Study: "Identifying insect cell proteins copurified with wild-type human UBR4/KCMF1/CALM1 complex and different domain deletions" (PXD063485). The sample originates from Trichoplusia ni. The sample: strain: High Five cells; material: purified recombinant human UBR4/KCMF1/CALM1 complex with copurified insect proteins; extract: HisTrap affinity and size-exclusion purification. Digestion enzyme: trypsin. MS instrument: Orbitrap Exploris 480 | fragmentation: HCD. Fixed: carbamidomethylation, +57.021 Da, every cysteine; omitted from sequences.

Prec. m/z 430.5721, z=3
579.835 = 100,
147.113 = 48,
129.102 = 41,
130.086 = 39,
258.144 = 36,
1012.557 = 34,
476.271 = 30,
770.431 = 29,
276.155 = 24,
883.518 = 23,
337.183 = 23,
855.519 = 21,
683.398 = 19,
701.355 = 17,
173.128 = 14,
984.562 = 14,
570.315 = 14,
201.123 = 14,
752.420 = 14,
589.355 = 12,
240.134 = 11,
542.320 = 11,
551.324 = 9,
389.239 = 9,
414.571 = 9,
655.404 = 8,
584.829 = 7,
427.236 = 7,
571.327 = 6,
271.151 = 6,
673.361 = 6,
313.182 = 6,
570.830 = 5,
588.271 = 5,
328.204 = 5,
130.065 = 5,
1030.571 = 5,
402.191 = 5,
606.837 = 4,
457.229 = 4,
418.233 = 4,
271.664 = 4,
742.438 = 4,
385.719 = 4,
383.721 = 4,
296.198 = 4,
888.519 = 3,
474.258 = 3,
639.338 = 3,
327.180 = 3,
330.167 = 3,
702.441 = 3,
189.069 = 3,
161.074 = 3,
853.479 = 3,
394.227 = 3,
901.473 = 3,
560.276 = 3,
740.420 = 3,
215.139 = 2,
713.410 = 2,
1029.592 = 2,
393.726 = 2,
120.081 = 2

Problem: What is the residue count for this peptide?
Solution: Peptide length = 11 residues.

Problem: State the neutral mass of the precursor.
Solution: Computed: 1288.694 Da. Method: (m/z − 1.00728) × 3.

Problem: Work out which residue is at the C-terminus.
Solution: Lysine, i.e. K.

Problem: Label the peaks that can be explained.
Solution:
129.102,y1-H2O
130.086,y1-NH3
147.113,y1
161.074,a2
173.128,IS-CO internal
189.069,b2
201.123,IS internal
258.144,y2-H2O
271.151,GGR internal
276.155,y2
330.167,SLE internal
389.239,y3
402.191,b4
457.229,GGRW internal
476.271,y4
542.320,y9-H2O^2+
551.324,y9^2+
560.276,a5
570.830,y10-H2O^2+
571.327,y10-NH3^2+
579.835,y10^2+
588.271,b5
589.355,y5
673.361,a6
701.355,b6
702.441,y6
888.519,y7
901.473,b8

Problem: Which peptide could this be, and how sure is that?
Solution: MGGRWLISLEK
Est. probability: 0.99

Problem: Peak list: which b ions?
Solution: b2, b4, b5, b6 and b8.

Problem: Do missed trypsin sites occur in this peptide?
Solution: 1 left uncut: after R4.

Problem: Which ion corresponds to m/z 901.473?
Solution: What appears at m/z 901.473 is b8, namely the first 8 residues (MGGRWLIS), charge 1+.